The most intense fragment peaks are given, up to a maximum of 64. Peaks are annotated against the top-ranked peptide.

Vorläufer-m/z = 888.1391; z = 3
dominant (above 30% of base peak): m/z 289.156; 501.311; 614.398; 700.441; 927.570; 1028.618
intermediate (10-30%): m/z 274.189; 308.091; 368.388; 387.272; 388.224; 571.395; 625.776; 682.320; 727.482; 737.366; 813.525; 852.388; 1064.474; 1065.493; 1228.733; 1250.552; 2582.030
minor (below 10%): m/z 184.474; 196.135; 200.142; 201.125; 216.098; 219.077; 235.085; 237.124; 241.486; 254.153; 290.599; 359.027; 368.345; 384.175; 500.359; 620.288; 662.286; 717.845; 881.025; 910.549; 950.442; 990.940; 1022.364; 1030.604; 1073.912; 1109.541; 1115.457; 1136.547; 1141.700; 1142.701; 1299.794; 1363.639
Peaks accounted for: y2 at 274.189 | y3 at 387.272 | y4 at 500.359 | y5 at 571.395 | y6 at 700.441 | y7 at 813.525 | y8 at 927.570 | y9 at 1028.618 | y10 at 1141.700 | y11 at 1228.733 | b7 at 737.366 | b8 at 852.388 | b10 at 1064.474 | b11 at 1250.552 | b11^2 at 625.776 | b12 at 1363.639 | b12^2 at 682.320 | b13^2 at 717.845 | y8-NH3 at 910.549 | b6-H2O at 620.288 | internal SI at 201.125 | internal TN at 216.098 | y10 iso1 at 1142.701
Candidates, best first:
1. DASINHVDPDWLASLTNLEALIVR, 99%
PTMs: none
Formula: C118H188N32O38
Calculated mass: 2661.3762 Da
Precursor error: +7.2 ppm
Cleavages seen: 15 of 23
Cleavage: one end was not made by the enzyme

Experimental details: Species in the dataset: Ixodes scapularis and Oryctolagus cuniculus. Recorded for this sample: extract: urea protein extract, trypsin digest. enzyme=trypsin. MS/MS acquired on Q Exactive HF.